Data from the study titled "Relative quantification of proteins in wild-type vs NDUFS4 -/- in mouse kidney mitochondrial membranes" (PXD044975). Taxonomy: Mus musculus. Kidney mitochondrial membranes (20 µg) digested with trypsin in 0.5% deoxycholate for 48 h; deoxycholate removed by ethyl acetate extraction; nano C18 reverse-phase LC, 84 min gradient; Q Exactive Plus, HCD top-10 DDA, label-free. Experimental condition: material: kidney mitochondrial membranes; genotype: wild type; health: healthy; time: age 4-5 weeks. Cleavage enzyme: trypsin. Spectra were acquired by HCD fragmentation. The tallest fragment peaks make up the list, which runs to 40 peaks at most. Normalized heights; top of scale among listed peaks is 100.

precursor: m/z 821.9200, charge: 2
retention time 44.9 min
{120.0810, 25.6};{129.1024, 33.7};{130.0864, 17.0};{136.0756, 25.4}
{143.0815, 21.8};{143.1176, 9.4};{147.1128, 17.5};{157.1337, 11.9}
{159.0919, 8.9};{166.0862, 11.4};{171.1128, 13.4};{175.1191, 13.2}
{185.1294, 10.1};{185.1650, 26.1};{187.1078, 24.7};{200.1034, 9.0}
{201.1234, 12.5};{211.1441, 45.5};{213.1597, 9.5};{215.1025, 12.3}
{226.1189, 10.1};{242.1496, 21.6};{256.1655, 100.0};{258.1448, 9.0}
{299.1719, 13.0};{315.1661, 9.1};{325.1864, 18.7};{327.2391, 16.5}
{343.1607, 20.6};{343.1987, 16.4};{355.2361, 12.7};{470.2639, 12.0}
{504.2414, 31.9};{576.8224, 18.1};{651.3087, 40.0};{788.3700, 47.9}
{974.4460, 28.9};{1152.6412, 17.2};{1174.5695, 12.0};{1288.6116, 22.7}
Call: AALVNSLWHFGGNEK
Certainty: very high
Other possibilities: nothing close
Modifications: none; Theoretical neutral mass: 1641.8263 Da; Matched intensity: 63%; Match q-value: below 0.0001; From protein: Glycine N-acyltransferase-like protein Keg1 (Keg1, Q9DCY0); Location: 177-191; Taxon: Mus musculus; Peptide ends: one end was not made by the enzyme
Peak identities: immonium F at 120.0810, y1-H2O at 129.1024, y1-NH3 at 130.0864, b2 at 143.0815, y1 at 147.1128, internal AL-CO at 157.1337, immonium W at 159.0919, internal AL at 185.1294, internal LV-CO at 185.1650, internal SL at 201.1234, internal LV at 213.1597, b3 at 256.1655, y2-H2O at 258.1448, internal NSL at 315.1661, a4 at 327.2391, b4 at 355.2361, y5 at 504.2414, y6 at 651.3087, y7 at 788.3700, y8 at 974.4460, y10 at 1174.5695, y11 at 1288.6116